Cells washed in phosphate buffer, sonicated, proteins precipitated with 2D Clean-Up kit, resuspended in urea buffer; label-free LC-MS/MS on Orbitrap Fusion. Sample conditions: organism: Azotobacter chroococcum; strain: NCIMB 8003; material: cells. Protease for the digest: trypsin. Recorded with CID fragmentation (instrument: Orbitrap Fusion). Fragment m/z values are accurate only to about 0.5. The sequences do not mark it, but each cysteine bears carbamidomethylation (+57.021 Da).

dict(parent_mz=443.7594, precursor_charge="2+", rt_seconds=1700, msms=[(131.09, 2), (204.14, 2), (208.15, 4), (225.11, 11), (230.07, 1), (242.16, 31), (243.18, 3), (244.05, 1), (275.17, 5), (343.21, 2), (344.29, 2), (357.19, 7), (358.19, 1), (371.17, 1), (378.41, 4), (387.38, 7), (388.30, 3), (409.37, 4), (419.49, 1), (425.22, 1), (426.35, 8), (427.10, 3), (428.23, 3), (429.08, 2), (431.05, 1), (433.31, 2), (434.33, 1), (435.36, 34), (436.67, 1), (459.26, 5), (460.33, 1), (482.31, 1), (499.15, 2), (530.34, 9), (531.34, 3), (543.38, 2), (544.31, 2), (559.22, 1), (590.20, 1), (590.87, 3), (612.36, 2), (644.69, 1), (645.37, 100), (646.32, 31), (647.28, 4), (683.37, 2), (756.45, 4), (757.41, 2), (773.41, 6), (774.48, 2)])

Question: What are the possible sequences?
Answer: LQDAALAGK - firm

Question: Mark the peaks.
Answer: 204.14 [y2]; 225.11 [b2-NH3]; 242.16 [b2]; 275.17 [y3]; 357.19 [b3]; 358.19 [b3 isotope]; 387.38 [y8(2+)]; 428.23 [b4]; 459.26 [y5]; 460.33 [y5 isotope]; 530.34 [y6]; 531.34 [y6 isotope]; 612.36 [b6]; 645.37 [y7]; 646.32 [y7 isotope]; 683.37 [b7]; 756.45 [y8-NH3]; 757.41 [y8-NH3 isotope]; 773.41 [y8]; 774.48 [y8 isotope]

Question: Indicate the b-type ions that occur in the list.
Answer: b2, b3, b4, b6 and b7.